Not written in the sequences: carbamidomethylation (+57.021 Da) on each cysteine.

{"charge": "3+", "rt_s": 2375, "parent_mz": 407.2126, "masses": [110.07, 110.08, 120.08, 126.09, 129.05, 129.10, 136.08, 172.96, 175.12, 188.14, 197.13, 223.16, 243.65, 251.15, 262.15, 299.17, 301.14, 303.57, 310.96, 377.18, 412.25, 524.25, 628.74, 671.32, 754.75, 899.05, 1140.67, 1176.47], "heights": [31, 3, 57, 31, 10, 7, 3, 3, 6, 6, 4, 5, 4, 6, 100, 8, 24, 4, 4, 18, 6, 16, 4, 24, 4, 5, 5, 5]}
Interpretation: [Acetyl]-KQLHFFDSR
Probability: 98%
Modifications: acetylation on the N-terminus | Formula: C56H82N16O15 | Calculated mass: 1218.6146 Da | Explained intensity: 69% | Precursor neutral mass: 1218.616 Da | Order not shown by the fragments: K1-Q2
Fragment matches:
* 110.07 = Imm-H
* 120.08 = Imm-F
* 175.12 = y1
* 223.16 = int. LH-CO
* 251.15 = int. LH
* 262.15 = y2
* 299.17 = b2
* 377.18 = y3
* 412.25 = b3
* 524.25 = y4
* 671.32 = y5

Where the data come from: Source organism: Homo sapiens. Cleavage enzyme: trypsin. Method used for fragmentation: HCD.